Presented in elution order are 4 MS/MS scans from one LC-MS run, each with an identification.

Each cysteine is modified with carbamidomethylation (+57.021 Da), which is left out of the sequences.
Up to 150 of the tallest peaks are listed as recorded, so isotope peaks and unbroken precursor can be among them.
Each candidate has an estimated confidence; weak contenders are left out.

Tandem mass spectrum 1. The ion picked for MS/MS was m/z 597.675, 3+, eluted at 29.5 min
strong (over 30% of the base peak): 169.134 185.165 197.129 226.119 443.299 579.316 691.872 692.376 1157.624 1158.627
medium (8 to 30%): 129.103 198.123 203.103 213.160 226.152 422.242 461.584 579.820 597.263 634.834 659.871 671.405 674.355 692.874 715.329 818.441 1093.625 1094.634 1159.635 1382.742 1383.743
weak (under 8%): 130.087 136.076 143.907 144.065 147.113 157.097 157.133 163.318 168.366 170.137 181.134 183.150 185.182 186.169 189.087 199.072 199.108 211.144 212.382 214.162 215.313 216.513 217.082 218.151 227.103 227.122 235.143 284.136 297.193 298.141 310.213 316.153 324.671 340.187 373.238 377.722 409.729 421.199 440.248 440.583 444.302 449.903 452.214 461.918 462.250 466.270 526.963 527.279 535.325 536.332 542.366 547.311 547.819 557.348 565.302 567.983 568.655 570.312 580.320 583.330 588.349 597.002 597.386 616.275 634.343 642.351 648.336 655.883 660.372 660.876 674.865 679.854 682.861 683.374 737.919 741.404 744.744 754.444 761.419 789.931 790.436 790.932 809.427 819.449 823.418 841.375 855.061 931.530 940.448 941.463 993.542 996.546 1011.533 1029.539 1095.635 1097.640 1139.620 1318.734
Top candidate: VLPVPQPEIM[Oxidation]EVPKAK [99%]
Intensity explained: 82%
Order not shown by the fragments: V1-L2, P5-Q6, P7-E8, P13-K14
Matched peaks:
y1-H2O: 129.103
y1-NH3: 130.087
y1: 147.113
int PV-CO: 169.134
int PV-CO M+1: 170.137
int LP-CO: 183.150
a2: 185.165
a2 M+1: 186.169
int PV: 197.129
int PQ-CO: 198.123
int PE-CO: 199.108
int LP: 211.144
b2: 213.160
b2 M+1: 214.162
y2: 218.151
int PQ: 226.119
int PE: 227.103
int PQ M+1: 227.122
int PKA: 297.193
b3: 310.213
int PEI: 340.187
y7(2+): 409.729
int PVPQ: 422.242
y4: 443.299
y4 M+1: 444.302
int PQPE: 452.214
y8(2+): 466.270
y5: 542.366
int PQPEI: 565.302
y10-H2O(2+): 570.312
y10(2+): 579.316
y10(2+) M+1: 579.820
y10(2+) M+2: 580.320
y11-H2O(2+): 634.343
y11-NH3(2+): 634.834
int PVPQPE: 648.336
y12-CH4SO(2+): 659.871
y12-CH4SO(2+) M+1: 660.372
y12-CH4SO(2+) M+2: 660.876
y6: 671.405
y12-H2O(2+): 682.861
y12(2+): 691.872
y12(2+) M+1: 692.376
y12(2+) M+2: 692.874
y13(2+): 741.404
y7-CH4SO: 754.444
y14(2+): 789.931
y14(2+) M+1: 790.436
y14(2+) M+2: 790.932
y7: 818.441
y7 M+1: 819.449
y8: 931.530
y10-CH4SO: 1093.625
y10-CH4SO M+1: 1094.634
y10-CH4SO M+2: 1095.635
y10-H2O: 1139.620
y10: 1157.624
y10 M+1: 1158.627
y10 M+2: 1159.635
y12-CH4SO: 1318.734
y12: 1382.742
y12 M+1: 1383.743

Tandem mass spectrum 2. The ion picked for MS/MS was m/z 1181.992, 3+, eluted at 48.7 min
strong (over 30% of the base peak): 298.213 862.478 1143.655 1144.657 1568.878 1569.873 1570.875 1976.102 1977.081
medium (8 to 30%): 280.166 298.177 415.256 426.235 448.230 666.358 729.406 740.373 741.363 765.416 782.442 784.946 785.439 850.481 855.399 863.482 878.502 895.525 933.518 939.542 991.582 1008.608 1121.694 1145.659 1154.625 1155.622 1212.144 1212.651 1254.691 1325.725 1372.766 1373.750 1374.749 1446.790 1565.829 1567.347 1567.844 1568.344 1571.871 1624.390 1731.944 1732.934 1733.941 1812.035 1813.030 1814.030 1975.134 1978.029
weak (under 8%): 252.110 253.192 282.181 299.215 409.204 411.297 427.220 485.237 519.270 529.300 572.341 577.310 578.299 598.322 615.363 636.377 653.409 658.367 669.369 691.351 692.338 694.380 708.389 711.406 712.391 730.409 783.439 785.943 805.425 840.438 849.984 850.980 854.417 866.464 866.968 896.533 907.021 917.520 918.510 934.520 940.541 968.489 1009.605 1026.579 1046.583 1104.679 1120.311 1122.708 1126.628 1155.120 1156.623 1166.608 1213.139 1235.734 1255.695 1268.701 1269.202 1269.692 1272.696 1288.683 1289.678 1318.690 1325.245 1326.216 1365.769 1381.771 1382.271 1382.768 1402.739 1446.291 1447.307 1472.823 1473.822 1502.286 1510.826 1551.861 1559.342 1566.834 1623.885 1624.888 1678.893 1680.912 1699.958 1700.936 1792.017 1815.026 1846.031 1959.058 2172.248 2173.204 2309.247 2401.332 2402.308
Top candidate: ALLLNQELLLNPTHQIYPVTQ[Deamidated]PLAPVHNPISV [98%]
Intensity explained: 64%
Order not shown by the fragments: A1-L3, N5-Q6, P12-Q15, P22-L23, P29-V32
Matched peaks:
int HN: 252.110
int PVT-H2O: 280.166
int PLA: 282.181
int PVT: 298.177
b3: 298.213
b3 M+1: 299.215
b4: 411.297
y4: 415.256
int LNPT: 426.235
int PVTQ[Deamidated]: 427.220
int PVHN: 448.230
int LNQE: 485.237
y5: 529.300
int PTHQI: 577.310
int PLAPVH: 615.363
b6-NH3: 636.377
b6: 653.409
int PVHNPI: 658.367
y6: 666.358
int PTHQIY: 740.373
y7: 765.416
b7: 782.442
b7 M+1: 783.439
y15(2+): 785.439
y15(2+) M+1: 785.943
b15(2+): 849.984
y8: 862.478
y8 M+1: 863.482
y16(2+): 866.968
b8-NH3: 878.502
b8: 895.525
b8 M+1: 896.533
y9: 933.518
y9 M+1: 934.520
b9-NH3: 991.582
b9: 1008.608
b9 M+1: 1009.605
b10-NH3: 1104.679
b10: 1121.694
b10 M+1: 1122.708
y11-NH3: 1126.628
y11: 1143.655
y11 M+1: 1144.657
y11 M+2: 1145.659
y22(2+): 1212.144
y22(2+) M+1: 1212.651
b11: 1235.734
y12-H2O: 1254.691
y12-H2O M+1: 1255.695
y23(2+): 1268.701
y23(2+) M+1: 1269.202
y12: 1272.696
y24(2+): 1325.245
y25-H2O(2+): 1372.766
y13: 1373.750
y13 M+1: 1374.749
y25(2+): 1381.771
y25(2+) M+1: 1382.271
y25(2+) M+2: 1382.768
y26(2+): 1446.291
y26(2+) M+1: 1446.790
y14: 1472.823
y14 M+1: 1473.822
y15-H2O: 1551.861
y28(2+): 1567.347
y28(2+) M+1: 1567.844
y28(2+) M+2: 1568.344
y15: 1569.873
y15 M+1: 1570.875
y15 M+2: 1571.871
y29(2+): 1623.885
y29(2+) M+1: 1624.390
y29(2+) M+2: 1624.888
y16: 1732.934
y16 M+1: 1733.941
b16: 1812.035
b16 M+1: 1813.030
b16 M+2: 1814.030
b16 M+3: 1815.026
y17: 1846.031
y21: 2309.247
b21: 2401.332

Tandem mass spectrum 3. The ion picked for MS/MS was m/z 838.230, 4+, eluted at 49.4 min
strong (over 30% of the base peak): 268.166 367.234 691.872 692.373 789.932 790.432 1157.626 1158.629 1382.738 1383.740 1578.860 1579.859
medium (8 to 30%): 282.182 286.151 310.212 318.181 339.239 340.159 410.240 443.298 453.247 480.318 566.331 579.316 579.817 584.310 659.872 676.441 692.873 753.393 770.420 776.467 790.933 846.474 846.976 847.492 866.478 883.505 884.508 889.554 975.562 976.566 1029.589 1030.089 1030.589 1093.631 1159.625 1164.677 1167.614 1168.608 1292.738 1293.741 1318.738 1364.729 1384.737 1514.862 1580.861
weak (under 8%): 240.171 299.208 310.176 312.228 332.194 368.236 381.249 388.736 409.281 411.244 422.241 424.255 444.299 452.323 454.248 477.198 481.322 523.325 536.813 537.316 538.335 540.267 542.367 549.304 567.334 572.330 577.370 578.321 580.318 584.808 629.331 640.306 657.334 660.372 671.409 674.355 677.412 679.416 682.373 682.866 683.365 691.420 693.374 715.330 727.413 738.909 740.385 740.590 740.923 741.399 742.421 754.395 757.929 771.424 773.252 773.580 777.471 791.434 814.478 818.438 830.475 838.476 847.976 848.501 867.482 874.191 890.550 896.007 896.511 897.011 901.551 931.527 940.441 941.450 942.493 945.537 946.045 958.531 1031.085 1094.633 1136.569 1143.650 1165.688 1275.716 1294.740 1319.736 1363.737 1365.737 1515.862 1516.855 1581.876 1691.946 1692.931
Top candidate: GFLPQNILPLAQPAVVLPVPQPEIM[Oxidation]EVPKAK [99%]
Intensity explained: 78%
Order not shown by the fragments: G1-L3, P4-N6, P9-L10, P13-A14, P20-Q21, P22-E23, P28-K31
Matched peaks:
int PAV: 268.166
int PLA: 282.182
int VLP: 310.212
int VVL: 312.228
b3: 318.181
int PQN: 340.159
int PAVV: 367.234
int PAVV M+1: 368.236
int VVLP: 409.281
int PLAQ: 410.240
int PLAQ M+1: 411.244
int PVPQ: 422.241
y4: 443.298
y4 M+1: 444.299
int LPQN: 453.247
int LPQN M+1: 454.248
int PAVVL: 480.318
int PAVVL M+1: 481.322
y5: 542.367
int PQNIL: 566.331
int PQNIL M+1: 567.334
int PAVVLP: 577.370
y10(2+): 579.316
y10(2+) M+1: 579.817
y10(2+) M+2: 580.318
b6-NH3: 640.306
b6: 657.334
y12-CH4SO(2+): 659.872
y12-CH4SO(2+) M+1: 660.372
y6: 671.409
y12-H2O(2+): 682.866
y12-H2O(2+) M+1: 683.365
y12(2+): 691.872
y12(2+) M+1: 692.373
y12(2+) M+2: 692.873
y12(2+) M+3: 693.374
int PEIM[Oxidation]EV: 715.330
y13(2+): 741.399
a7: 742.421
b7-NH3: 753.393
b7-NH3 M+1: 754.395
y14-CH4SO(2+): 757.929
b7: 770.420
b7 M+1: 771.424
y14(2+): 789.932
y14(2+) M+1: 790.432
y14(2+) M+2: 790.933
y14(2+) M+3: 791.434
y15-CH4SO(2+): 814.478
y7: 818.438
y15(2+): 846.474
y15(2+) M+1: 846.976
b8-NH3: 866.478
b8-NH3 M+1: 867.482
b8: 883.505
b8 M+1: 884.508
y16(2+): 896.007
y16(2+) M+1: 896.511
y16(2+) M+2: 897.011
y8: 931.527
y17(2+): 945.537
y17(2+) M+1: 946.045
y19(2+): 1029.589
y19(2+) M+1: 1030.089
y19(2+) M+2: 1030.589
y19(2+) M+3: 1031.085
b10: 1093.631
b10 M+1: 1094.633
y10: 1157.626
y10 M+1: 1158.629
y10 M+2: 1159.625
b11: 1164.677
b11 M+1: 1165.688
b12-NH3: 1275.716
b12: 1292.738
b12 M+1: 1293.741
b12 M+2: 1294.740
y12-CH4SO: 1318.738
y12-CH4SO M+1: 1319.736
y12-H2O: 1364.729
y12-H2O M+1: 1365.737
y12: 1382.738
y12 M+1: 1383.740
y12 M+2: 1384.737
y14-CH4SO: 1514.862
y14-CH4SO M+1: 1515.862
y14-CH4SO M+2: 1516.855
y14: 1578.860
y14 M+1: 1579.859
y14 M+2: 1580.861
y14 M+3: 1581.876
y15: 1691.946

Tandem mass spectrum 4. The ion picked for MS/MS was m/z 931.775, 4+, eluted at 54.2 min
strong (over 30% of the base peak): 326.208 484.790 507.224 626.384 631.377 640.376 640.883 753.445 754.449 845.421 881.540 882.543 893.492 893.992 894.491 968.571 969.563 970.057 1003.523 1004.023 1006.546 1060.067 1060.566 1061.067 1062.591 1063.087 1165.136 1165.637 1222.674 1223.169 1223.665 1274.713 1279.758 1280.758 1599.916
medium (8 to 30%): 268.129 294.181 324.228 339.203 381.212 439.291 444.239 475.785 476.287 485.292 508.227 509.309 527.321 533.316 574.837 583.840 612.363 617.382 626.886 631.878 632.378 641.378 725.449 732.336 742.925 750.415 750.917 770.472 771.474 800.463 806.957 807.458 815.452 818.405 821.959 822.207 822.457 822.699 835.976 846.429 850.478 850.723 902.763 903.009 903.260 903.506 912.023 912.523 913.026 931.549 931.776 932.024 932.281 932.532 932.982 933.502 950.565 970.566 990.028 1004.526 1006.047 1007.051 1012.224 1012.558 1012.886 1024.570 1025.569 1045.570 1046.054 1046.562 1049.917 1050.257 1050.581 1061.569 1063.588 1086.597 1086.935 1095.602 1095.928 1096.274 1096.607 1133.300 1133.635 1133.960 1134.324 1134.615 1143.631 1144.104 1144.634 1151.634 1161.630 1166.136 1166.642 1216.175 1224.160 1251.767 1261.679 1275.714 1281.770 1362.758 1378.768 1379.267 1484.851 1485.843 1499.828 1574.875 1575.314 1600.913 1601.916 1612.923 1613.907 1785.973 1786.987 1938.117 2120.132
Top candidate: GRVMPVLKSPTIPFFDPQIPKLTDLENLHLPLP with an M+1 precursor [90%]
Intensity explained: 62%
Order not shown by the fragments: G1-M4, P5-L7, P13-F15, P17-Q18, P20-L22, T23-N27, L28-H29, P31-P33
Matched peaks:
int LPL: 324.228
y3: 326.208
int PQI: 339.203
y4: 439.291
b4: 444.239
b9-H2O(2+): 475.785
b9-H2O(2+) M+1: 476.287
b9(2+): 484.790
b9(2+) M+1: 485.292
int PFFD: 507.224
int PFFD M+1: 508.227
b10(2+): 533.316
b11-H2O(2+): 574.837
b11(2+): 583.840
b12-H2O(2+): 631.377
b12-H2O(2+) M+1: 631.878
b12-H2O(2+) M+2: 632.378
b12(2+): 640.376
b12(2+) M+1: 640.883
a7: 725.449
int PFFDPQ: 732.336
y13-H2O(2+): 742.925
b7: 753.445
b7 M+1: 754.449
y14(2+): 800.463
y21(3+): 815.452
b15(2+): 835.976
b8: 881.540
b8 M+1: 882.543
b16(2+): 893.492
b16(2+) M+1: 893.992
b16(2+) M+2: 894.491
y16-H2O(2+): 912.023
y16-NH3(2+): 912.523
y16-NH3(2+) M+1: 913.026
b17-NH3(2+): 933.502
b9-H2O: 950.565
b9: 968.571
y17(2+): 969.563
y17(2+) M+1: 970.057
y17(2+) M+2: 970.566
b18(2+): 1006.047
b18(2+) M+1: 1006.546
b18(2+) M+2: 1007.051
b27(3+): 1012.224
b27(3+) M+1: 1012.558
b27(3+) M+2: 1012.886
b19(2+): 1062.591
b19(2+) M+1: 1063.087
b19(2+) M+2: 1063.588
b29(3+): 1095.602
b29(3+) M+1: 1095.928
b30(3+): 1133.300
b30(3+) M+1: 1133.635
b30(3+) M+2: 1133.960
y20-H2O(2+): 1165.136
y20-H2O(2+) M+1: 1165.637
y20-H2O(2+) M+2: 1166.136
y20-H2O(2+) M+3: 1166.642
y21(2+): 1222.674
y21(2+) M+1: 1223.169
y21(2+) M+2: 1223.665
y21(2+) M+3: 1224.160
a12: 1251.767
y11: 1261.679
b12: 1279.758
b12 M+1: 1280.758
b12 M+2: 1281.770
y13-H2O: 1484.851
y13-H2O M+1: 1485.843
y14: 1599.916
y14 M+1: 1600.913
y14 M+2: 1601.916
b16: 1785.973
b16 M+1: 1786.987
y17: 1938.117

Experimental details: The sample originates from Homo sapiens. Fragmentation type: HCD.